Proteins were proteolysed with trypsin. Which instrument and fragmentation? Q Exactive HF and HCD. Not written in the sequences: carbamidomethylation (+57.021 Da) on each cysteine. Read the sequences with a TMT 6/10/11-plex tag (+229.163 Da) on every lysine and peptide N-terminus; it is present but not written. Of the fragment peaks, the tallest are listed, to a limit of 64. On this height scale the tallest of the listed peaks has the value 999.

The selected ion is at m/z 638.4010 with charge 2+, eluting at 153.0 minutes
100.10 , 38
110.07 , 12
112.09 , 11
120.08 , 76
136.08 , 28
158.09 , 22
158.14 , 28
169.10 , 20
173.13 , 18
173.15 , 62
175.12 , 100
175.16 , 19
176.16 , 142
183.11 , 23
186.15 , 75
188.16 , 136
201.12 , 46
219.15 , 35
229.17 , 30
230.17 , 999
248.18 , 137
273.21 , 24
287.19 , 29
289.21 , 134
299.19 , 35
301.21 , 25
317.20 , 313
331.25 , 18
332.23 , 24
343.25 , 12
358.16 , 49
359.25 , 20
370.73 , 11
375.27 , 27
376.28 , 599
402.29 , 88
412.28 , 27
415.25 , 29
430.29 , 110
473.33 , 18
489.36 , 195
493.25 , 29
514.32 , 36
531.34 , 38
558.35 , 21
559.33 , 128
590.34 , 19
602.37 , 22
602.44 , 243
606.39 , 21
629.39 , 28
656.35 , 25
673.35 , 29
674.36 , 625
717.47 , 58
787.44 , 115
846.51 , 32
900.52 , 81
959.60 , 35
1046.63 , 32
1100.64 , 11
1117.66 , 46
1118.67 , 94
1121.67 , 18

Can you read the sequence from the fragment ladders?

The precursor is at m/z 638.4010, its charge is 2+, and its neutral mass is 1274.787 Da.

Take water plus a proton (19.018) as the start and read the y series from the C-terminus:
y1 376.28: +357.26 = K(+229.16)
y2 489.36: +113.08 = L/I
y3 602.44: +113.08 = L/I
y4 717.47: +115.03 = D
y5 846.51: +129.04 = E
y6 959.60: +113.09 = L/I
From the end of the y ladder to the whole peptide (MH+): 316.19 = S with the terminal +229.16

b series, read from the N-terminus, beginning at a proton (1.007):
b1 317.20: +316.19 = S with the terminal +229.16
b2 430.29: +113.09 = L/I
b3 559.33: +129.04 = E
b4 674.36: +115.03 = D
b5 787.44: +113.08 = L/I
b6 900.52: +113.08 = L/I
How far from the last b ion to MH+ minus water? 357.26 = K(+229.16)

Peptide match SLEDIIK; calc. mass 1274.785 Da. The masses do not tell L from I, so that choice is not read from the ladders.

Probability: 0.95
Annotated peaks:
230.17,whole tag
289.21,a1
317.20,b1
358.16,int LED
359.25,y1-NH3
376.28,y1
402.29,a2
412.28,b2-H2O
415.25,y5-NH3^2+
430.29,b2
489.36,y2
531.34,a3
559.33,b3
602.44,y3
629.39,parent-H2O^2+
656.35,b4-H2O
674.36,b4
717.47,y4
787.44,b5
846.51,y5
900.52,b6
959.60,y6